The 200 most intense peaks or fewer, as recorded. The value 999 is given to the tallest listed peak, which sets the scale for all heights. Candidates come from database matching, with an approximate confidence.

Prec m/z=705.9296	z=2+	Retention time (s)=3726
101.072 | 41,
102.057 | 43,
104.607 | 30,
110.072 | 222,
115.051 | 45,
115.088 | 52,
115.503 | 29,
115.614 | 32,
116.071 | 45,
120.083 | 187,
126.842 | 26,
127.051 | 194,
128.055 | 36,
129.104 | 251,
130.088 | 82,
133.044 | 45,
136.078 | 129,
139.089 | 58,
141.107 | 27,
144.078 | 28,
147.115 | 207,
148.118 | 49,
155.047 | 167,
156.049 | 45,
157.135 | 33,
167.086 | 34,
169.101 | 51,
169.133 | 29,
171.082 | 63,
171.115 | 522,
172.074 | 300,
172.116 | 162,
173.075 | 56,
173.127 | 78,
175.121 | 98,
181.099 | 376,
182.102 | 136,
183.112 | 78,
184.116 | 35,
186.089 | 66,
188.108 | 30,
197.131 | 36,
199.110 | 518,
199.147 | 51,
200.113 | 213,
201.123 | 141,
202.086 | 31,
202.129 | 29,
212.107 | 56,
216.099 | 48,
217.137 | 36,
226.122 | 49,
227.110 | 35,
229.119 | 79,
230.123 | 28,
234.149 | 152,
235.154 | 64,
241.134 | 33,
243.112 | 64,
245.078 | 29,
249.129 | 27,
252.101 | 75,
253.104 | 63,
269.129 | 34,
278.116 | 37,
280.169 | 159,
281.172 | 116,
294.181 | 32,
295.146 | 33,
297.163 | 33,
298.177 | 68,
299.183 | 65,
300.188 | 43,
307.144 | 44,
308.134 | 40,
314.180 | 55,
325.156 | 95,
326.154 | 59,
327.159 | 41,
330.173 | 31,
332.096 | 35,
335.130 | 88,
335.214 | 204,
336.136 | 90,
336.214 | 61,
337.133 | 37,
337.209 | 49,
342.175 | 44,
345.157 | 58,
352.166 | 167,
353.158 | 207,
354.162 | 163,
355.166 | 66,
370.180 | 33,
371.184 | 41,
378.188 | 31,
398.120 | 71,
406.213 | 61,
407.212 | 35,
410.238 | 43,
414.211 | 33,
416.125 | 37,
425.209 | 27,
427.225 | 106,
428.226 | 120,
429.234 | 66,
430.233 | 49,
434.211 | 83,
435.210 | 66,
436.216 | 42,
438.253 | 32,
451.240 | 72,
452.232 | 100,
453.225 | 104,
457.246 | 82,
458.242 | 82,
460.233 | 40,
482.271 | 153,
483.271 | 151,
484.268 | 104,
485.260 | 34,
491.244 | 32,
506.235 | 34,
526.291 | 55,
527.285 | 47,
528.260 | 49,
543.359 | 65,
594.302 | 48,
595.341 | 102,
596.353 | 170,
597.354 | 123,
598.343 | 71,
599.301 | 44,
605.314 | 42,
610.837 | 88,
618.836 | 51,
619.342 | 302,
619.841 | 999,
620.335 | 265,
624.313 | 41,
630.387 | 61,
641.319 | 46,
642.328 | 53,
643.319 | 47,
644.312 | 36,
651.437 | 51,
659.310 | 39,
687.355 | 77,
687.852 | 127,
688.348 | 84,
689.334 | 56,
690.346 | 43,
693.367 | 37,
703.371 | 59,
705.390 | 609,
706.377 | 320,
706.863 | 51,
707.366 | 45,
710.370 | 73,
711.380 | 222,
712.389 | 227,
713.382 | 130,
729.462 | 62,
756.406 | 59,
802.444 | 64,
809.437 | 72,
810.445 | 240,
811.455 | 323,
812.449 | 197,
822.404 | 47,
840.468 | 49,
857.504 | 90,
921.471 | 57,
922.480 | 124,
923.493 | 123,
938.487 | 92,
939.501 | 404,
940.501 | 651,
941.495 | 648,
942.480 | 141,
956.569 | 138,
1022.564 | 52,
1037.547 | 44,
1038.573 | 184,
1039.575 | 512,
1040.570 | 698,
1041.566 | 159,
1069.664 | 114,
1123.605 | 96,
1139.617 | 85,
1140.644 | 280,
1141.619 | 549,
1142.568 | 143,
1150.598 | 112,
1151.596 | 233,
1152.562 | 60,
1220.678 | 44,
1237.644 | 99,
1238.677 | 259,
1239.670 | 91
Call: GQGVLVQVSPSLVK - 85%; or anything else - 15%
Mods: none
Calculated monoisotopic mass: 1409.8242 Da
Share of listed intensity explained: 6%
Taxon: Homo sapiens
Neutral mass: 1409.845 Da
Cleavage: one end was not made by the enzyme
Explained peaks:
129.104,y1-H2O
147.115,y1
956.569,y9
1069.664,y10
325.156,b4-NH3
857.504,y8
130.088,y1-NH3
186.089,b2
543.359,y5
243.112,b3
729.462,y7
630.387,y6
148.118,y1 iso1
342.175,b4
101.072,Imm-Q

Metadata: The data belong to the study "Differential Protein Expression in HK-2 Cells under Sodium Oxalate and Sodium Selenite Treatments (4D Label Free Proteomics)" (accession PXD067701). The sample under study is from Homo sapiens. Conditions of this sample: strain: HK-2; material: cells; treatment: sodium oxalate. enzyme=trypsin. Instrument: Q Exactive; fragmentation: HCD.